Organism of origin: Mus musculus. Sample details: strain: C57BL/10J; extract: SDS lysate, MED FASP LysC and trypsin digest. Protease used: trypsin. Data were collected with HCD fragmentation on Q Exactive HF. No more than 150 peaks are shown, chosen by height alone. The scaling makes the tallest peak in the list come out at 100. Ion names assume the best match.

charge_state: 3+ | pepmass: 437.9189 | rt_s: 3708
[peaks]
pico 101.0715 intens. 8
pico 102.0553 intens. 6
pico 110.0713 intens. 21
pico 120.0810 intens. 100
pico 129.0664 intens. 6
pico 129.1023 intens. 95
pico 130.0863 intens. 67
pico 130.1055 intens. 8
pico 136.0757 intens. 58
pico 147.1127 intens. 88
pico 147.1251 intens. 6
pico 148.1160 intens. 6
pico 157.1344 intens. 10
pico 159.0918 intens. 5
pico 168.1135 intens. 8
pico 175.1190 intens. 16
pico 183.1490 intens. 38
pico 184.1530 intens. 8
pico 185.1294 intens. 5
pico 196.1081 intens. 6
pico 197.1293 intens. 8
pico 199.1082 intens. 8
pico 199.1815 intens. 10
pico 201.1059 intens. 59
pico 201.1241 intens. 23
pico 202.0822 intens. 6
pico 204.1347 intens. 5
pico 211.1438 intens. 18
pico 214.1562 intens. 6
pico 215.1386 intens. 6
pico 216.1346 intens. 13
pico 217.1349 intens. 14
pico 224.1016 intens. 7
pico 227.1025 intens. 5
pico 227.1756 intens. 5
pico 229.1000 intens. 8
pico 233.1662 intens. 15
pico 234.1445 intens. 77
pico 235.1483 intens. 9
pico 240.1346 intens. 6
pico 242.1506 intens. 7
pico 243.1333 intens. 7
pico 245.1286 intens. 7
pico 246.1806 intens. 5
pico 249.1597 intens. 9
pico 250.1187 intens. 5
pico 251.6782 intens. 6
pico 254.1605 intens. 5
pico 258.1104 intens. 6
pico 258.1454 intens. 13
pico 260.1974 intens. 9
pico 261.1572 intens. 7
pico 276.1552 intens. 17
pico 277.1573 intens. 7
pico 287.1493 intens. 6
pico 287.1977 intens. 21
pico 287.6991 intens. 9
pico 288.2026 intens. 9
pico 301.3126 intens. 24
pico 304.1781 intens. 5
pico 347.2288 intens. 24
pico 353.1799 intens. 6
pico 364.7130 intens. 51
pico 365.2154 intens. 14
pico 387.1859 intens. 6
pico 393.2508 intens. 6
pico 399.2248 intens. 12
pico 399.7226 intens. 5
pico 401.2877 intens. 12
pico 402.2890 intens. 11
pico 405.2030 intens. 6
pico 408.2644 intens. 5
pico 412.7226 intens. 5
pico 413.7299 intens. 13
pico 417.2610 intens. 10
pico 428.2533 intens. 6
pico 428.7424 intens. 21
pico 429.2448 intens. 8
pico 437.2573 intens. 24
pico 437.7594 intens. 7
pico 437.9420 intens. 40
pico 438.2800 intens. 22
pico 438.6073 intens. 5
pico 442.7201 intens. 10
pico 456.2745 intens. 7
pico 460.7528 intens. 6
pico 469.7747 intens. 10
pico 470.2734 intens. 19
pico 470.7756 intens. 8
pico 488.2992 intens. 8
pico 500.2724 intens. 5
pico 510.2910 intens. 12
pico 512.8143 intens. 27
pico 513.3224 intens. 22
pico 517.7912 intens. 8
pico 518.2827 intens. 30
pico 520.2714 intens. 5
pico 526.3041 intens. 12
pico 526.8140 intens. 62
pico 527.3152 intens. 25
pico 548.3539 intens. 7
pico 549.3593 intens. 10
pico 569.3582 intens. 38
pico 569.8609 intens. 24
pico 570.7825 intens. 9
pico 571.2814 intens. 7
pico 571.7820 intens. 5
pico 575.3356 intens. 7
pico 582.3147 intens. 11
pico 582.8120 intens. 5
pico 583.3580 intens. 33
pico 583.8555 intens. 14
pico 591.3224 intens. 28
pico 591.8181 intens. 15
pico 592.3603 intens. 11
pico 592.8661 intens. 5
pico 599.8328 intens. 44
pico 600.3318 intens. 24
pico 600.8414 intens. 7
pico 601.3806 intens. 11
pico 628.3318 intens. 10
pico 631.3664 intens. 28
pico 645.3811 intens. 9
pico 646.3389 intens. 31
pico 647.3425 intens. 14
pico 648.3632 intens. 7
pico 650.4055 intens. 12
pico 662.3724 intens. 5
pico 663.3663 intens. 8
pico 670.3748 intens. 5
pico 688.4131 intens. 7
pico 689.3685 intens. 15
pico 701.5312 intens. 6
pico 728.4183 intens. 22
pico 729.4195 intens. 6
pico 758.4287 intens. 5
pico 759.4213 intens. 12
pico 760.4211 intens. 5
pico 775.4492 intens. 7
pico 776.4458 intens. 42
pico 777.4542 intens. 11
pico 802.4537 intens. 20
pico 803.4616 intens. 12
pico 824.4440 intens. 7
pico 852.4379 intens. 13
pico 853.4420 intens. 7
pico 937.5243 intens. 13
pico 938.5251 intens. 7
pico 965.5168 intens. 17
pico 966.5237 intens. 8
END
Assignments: 120.0810 -> imm(F) | 129.1023 -> y1-18 | 130.0863 -> y1-17 | 130.1055 -> y1-18 iso1 | 136.0757 -> imm(Y) | 147.1127 -> y1 | 148.1160 -> y1 iso1 | 216.1346 -> y2-18 | 233.1662 -> a2 | 234.1445 -> y2 | 235.1483 -> y2 iso1 | 261.1572 -> b2 | 347.2288 -> y3 | 417.2610 -> b3 | 488.2992 -> int. FRLA | 510.2910 -> y4 | 513.3224 -> b4-17 | 591.3224 -> y10-17^2 | 599.8328 -> y10^2 | 600.3318 -> y10^2 iso1 | 601.3806 -> b5 | 688.4131 -> b6 | 802.4537 -> b7 | 803.4616 -> b7 iso1 | 937.5243 -> a8 | 938.5251 -> a8 iso1 | 965.5168 -> b8 | 966.5237 -> b8 iso1
Top hit: LFRLASNYISK (near certain, 99%)
Modified residues: none
Calculated monoisotopic mass: 1310.7347 Da
Precursor error: +0.2 ppm
Matched intensity: 35%
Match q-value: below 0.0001